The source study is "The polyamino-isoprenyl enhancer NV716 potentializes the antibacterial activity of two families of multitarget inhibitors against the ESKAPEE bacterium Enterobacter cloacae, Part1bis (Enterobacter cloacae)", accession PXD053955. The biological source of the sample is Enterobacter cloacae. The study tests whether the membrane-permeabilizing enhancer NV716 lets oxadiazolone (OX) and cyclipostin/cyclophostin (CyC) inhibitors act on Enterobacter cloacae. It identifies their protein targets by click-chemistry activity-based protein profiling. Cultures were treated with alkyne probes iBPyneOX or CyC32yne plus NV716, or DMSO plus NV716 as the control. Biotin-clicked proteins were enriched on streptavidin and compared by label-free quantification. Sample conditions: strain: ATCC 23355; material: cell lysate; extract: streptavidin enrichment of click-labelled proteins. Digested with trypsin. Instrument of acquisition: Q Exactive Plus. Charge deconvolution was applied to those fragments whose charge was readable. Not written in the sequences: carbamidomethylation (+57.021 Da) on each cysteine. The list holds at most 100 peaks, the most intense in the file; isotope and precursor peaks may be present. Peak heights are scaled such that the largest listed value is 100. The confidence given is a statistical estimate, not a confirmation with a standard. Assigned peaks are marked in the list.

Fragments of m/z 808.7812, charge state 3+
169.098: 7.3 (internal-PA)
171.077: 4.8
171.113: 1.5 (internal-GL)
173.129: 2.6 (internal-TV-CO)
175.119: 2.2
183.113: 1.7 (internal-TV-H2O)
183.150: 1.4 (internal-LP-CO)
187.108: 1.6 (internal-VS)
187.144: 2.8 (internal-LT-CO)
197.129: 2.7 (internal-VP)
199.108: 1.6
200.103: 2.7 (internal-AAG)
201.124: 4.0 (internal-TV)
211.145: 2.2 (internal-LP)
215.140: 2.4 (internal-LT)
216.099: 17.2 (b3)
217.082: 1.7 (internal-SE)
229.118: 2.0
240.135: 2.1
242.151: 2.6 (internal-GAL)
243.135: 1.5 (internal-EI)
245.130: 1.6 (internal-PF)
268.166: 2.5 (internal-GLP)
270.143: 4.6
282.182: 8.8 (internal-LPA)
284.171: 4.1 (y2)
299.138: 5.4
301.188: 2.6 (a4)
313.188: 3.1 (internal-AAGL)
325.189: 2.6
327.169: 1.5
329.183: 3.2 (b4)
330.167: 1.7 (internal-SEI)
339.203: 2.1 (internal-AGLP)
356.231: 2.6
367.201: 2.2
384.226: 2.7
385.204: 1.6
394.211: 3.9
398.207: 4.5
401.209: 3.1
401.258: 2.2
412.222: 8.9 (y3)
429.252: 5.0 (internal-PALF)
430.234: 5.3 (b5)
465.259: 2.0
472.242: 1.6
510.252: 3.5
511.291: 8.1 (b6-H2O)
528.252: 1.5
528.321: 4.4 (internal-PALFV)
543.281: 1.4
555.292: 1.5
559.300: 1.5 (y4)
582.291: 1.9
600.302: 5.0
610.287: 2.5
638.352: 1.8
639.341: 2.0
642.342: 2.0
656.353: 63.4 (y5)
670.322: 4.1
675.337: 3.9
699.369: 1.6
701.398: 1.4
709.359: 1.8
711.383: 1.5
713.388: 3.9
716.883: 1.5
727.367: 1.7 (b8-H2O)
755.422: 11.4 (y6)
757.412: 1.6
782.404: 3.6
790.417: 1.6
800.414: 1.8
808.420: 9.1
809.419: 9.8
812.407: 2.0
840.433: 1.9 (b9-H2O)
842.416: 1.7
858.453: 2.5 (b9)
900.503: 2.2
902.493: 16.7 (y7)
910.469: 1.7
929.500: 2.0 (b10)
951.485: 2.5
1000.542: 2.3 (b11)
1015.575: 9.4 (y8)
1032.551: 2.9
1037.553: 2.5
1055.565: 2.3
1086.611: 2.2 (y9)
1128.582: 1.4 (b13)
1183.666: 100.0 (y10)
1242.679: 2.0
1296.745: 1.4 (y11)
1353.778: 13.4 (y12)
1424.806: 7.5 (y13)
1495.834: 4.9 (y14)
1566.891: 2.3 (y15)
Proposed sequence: SGALTVSEIAAAGLPALFVPFQHK [0.99]
Precursor mass error: +0.2 ppm
Intensity explained: 72%
Bonds covered: 17 of 23
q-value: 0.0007
Observed mass: 2423.322 Da